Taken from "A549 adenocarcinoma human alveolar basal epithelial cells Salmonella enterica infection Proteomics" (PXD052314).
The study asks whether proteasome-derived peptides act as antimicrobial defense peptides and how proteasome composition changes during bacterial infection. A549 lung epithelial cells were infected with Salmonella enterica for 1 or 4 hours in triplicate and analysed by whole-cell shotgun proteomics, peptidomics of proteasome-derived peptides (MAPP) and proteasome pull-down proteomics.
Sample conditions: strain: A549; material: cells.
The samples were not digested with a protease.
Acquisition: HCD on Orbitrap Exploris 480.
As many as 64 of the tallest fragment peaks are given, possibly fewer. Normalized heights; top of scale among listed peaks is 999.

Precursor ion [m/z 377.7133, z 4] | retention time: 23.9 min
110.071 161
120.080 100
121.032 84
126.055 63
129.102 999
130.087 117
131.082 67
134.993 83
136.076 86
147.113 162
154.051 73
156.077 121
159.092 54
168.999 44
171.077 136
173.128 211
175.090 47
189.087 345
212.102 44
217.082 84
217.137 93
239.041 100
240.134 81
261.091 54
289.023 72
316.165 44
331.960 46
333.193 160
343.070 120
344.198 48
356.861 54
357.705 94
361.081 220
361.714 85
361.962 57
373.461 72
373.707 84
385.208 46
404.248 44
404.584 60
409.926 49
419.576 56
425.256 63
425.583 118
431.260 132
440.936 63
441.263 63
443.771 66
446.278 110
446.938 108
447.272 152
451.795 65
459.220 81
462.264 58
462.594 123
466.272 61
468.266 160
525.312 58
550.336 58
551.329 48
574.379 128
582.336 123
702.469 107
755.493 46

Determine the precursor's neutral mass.
1506.824 Da, found by subtracting 1.00728 from the m/z and multiplying the difference by 4.

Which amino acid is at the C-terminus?
The residue is lysine (K).

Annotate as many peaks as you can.
147.113 [y1+], 333.193 [y2+], 446.278 [y3+], 574.379 [y4+], 702.469 [y5+], 451.795 [y7++], 525.312 [y8++], 582.336 [y9++], 431.260 [y10+++], 217.082 [b2+], 459.220 [b4+], 129.102 [y1-H2O+], 130.087 [y1-NH3+], 316.165 [y2-NH3+], 550.336 [y9-CH4SO++], 189.087 [a2+], 361.714 [prec-CH4SO++++], 373.461 [prec-NH3++++], 159.092 [immonium W], 361.962 [prec-CH4SO++++ iso1]

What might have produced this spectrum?
SEKNM[Oxidation]SIKKLWK (confident)

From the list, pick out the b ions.
b2 and b4.

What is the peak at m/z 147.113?
At m/z 147.113: y1+, corresponding to the last residue (K), charge 1+.